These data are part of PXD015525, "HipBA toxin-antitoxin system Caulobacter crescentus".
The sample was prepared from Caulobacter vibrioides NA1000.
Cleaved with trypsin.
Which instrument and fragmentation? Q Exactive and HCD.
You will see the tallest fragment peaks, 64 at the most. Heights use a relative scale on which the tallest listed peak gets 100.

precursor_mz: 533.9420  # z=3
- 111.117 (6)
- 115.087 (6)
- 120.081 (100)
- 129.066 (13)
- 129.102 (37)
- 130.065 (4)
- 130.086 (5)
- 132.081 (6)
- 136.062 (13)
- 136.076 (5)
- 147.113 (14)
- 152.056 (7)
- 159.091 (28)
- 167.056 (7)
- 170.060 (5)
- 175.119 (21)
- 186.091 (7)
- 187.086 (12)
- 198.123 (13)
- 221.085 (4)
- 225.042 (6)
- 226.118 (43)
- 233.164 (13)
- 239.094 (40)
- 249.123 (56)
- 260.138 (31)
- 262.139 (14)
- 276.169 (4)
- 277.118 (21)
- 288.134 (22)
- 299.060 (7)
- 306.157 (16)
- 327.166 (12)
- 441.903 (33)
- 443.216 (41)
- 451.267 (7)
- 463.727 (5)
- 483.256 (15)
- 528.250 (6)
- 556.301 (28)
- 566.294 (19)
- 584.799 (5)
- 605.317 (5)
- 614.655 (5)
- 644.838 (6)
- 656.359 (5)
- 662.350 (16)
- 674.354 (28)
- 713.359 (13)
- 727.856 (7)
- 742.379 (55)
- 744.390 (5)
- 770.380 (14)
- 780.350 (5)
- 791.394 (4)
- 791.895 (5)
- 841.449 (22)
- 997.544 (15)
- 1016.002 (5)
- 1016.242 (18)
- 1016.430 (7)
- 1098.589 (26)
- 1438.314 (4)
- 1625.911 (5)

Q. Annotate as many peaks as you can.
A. 175.119 y1 +R | 306.157 y2 +M | 443.216 y3 +H | 556.301 y4 +L | 742.379 y5 +W | 841.449 y6 +V | 997.544 y8 +GV | 1098.589 y9 +T | 662.350 y11^2 +PQ | 441.903 y11^3 | 277.118 b2 +FE | 713.359 b12^2 | 605.317 y10-NH3^2 | 249.123 a2 | 198.123 int PQ-CO | 226.118 int PQ | 327.166 int PQT | 483.256 int PQTGV | 120.081 immonium F | 159.091 immonium W

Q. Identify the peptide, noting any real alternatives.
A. FEPQTGVVWLHMR
Assignment confidence: firm